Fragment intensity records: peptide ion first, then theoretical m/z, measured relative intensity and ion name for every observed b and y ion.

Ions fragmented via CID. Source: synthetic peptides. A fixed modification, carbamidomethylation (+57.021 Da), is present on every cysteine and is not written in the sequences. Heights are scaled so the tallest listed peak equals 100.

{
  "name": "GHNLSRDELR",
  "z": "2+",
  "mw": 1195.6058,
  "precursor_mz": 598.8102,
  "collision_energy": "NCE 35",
  "msms": [[175.119,5,"y1"],[195.088,6,"b2"],[288.203,85,"y2"],[309.131,5,"b3"],[417.246,41,"y3"],[422.215,2,"b4"],[444.749,3,"y7^2"],[455.212,2,"b8^2"],[501.770,5,"y8^2"],[511.754,6,"b9^2"],[532.273,7,"y4"],[570.299,5,"y9^2"],[665.348,6,"b6"],[775.406,2,"y6"],[780.375,70,"b7"],[888.490,2,"y7"],[909.417,100,"b8"],[1022.501,20,"b9"]]
}

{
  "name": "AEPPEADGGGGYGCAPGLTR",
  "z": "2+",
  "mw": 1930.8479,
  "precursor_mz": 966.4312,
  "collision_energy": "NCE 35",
  "msms": [[543.325,4,"y5"],[614.362,1,"y6"],[831.414,2,"y8"],[866.391,100,"y18^2"],[1222.563,3,"y13"],[1337.590,1,"y14"],[1389.538,2,"b15"]]
}

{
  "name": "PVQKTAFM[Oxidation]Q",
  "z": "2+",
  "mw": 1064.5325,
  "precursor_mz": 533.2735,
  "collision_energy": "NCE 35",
  "msms": [[197.128,35,"b2"],[277.668,2,"b5^2"],[294.112,22,"y2"],[325.187,36,"b3"],[386.721,2,"b7^2"],[435.213,6,"y7^2"],[441.180,41,"y3"],[453.282,28,"b4"],[460.239,5,"b8^2"],[484.747,14,"y8^2"],[512.217,12,"y4"],[554.330,8,"b5"],[613.265,13,"y5"],[625.367,19,"b6"],[741.360,44,"y6"],[772.435,37,"b7"],[869.419,100,"y7"],[919.471,1,"b8"],[968.487,11,"y8"]]
}

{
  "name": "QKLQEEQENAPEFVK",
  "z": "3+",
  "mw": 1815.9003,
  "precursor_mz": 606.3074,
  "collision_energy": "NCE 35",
  "msms": [[246.181,4,"y2"],[310.176,12,"y5^2"],[345.695,4,"y6^2"],[370.245,8,"b3"],[378.698,4,"b6^2"],[393.250,6,"y3"],[402.716,6,"y7^2"],[442.727,10,"b7^2"],[467.237,4,"y8^2"],[498.303,32,"b4"],[507.249,20,"b8^2"],[522.292,14,"y4"],[531.267,15,"y9^2"],[564.270,16,"b9^2"],[619.345,100,"y5"],[627.346,4,"b5"],[660.309,8,"y11^2"],[690.382,34,"y6"],[712.836,4,"b12^2"],[724.339,5,"y12^2"],[756.389,9,"b6"],[780.881,22,"y13^2"],[786.370,6,"b13^2"],[804.425,52,"y7"],[835.905,20,"b14^2"],[844.928,2,"y14^2"],[884.447,5,"b7"],[933.468,20,"y8"],[1013.490,2,"b8"],[1061.526,4,"y9"]]
}

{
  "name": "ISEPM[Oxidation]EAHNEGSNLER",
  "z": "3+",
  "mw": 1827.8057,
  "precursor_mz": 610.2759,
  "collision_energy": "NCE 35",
  "msms": [[201.123,2,"b2"],[330.166,2,"b3"],[528.247,3,"y9^2"],[531.289,6,"y4"],[563.765,5,"y10^2"],[577.743,4,"b10^2"],[628.287,3,"y11^2"],[675.342,3,"y6"],[701.804,2,"y12^2"],[750.331,100,"y13^2"],[774.334,1,"b7"],[814.852,31,"y14^2"],[858.368,38,"y15^2"]]
}

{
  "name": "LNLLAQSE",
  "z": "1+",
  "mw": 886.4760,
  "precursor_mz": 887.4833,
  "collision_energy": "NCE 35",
  "msms": [[341.218,18,"b3"],[363.151,8,"y3"],[434.188,17,"y4"],[454.302,15,"b4"],[525.340,35,"b5"],[547.272,14,"y5"],[653.398,100,"b6"],[660.356,25,"y6"],[740.430,79,"b7"],[774.399,9,"y7"]]
}

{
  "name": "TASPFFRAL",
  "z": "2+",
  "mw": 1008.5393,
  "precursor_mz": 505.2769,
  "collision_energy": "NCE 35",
  "msms": [[173.092,14,"b2"],[203.139,2,"y2"],[260.124,23,"b3"],[327.192,2,"y5^2"],[357.177,1,"b4"],[359.240,5,"y3"],[375.719,36,"y6^2"],[404.211,3,"b7^2"],[419.235,100,"y7^2"],[439.730,29,"b8^2"],[454.753,3,"y8^2"],[651.314,3,"b6"],[653.377,6,"y5"],[750.430,63,"y6"],[807.415,2,"b7"],[837.462,37,"y7"],[878.452,7,"b8"]]
}